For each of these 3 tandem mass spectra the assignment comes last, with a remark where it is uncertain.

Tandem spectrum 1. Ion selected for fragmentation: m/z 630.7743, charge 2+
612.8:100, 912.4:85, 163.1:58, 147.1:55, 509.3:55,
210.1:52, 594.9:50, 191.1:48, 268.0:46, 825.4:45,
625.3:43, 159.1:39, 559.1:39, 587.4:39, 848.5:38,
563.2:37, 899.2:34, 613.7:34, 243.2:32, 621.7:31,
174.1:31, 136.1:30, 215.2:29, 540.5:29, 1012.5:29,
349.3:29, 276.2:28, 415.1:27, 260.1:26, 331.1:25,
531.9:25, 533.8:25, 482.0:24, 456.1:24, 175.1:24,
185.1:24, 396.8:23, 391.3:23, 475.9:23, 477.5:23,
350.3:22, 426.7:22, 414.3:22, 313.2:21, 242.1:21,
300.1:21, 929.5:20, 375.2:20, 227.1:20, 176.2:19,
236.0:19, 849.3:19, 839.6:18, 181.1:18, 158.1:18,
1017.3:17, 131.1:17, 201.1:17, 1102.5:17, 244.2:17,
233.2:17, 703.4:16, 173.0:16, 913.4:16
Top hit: [Gln->pyro-Glu]-QQVPSEDSMEK
ID confidence: tentative
Also possible: none
Ions assigned: 147.1 [y1]; 276.2 [y2]; 825.4 [y7]; 621.7 [precursor-H2O++]

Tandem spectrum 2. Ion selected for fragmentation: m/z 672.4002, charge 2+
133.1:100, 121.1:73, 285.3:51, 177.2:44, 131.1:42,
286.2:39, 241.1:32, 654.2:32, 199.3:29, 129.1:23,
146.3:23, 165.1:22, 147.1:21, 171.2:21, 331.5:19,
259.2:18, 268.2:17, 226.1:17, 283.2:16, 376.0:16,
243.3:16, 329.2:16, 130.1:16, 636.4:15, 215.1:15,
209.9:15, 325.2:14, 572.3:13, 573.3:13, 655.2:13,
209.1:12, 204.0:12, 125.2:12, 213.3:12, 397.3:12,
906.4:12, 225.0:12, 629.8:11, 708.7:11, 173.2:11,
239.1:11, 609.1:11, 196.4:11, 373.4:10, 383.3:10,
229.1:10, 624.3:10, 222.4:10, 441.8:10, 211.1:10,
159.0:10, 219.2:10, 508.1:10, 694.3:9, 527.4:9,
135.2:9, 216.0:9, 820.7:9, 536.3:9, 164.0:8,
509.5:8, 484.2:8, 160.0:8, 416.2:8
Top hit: none found

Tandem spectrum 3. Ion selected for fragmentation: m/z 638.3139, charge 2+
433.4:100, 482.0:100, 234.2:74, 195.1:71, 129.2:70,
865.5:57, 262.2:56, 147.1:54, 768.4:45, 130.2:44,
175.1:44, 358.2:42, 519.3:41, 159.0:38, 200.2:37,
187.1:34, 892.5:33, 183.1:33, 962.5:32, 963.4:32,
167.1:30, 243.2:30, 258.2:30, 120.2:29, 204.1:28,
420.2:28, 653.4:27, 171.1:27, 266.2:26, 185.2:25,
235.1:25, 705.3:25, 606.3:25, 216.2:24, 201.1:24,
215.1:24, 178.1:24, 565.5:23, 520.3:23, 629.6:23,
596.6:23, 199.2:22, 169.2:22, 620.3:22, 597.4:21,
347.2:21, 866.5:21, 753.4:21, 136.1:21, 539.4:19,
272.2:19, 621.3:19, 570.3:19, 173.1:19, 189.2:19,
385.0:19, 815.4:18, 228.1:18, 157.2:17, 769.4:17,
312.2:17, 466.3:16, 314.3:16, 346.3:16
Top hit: none found

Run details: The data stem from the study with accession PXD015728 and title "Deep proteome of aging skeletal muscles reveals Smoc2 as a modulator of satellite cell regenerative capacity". The sample originates from Homo sapiens. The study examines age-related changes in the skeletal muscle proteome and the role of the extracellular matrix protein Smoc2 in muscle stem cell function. Digestion of the proteins employed trypsin. The peptides were measured on Orbitrap Fusion Lumos. Fragments were measured at unit resolution, so match them within 0.5 m/z.